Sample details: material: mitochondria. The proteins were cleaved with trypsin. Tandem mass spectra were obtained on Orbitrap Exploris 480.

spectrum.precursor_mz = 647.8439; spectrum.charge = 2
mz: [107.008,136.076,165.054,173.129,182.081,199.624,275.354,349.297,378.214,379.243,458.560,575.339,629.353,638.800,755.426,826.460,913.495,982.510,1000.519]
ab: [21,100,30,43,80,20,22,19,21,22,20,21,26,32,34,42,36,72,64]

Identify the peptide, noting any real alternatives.
KHIVNYASSLY 0.99

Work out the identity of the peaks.
182.081 is y(1) | 379.243 is b(3) | 755.426 is b(6) | 378.214 is b(6)^2 | 826.460 is b(7) | 913.495 is b(8) | 1000.519 is b(9) | 575.339 is b(5)-17 | 982.510 is b(9)-18 | 136.076 is immonium Y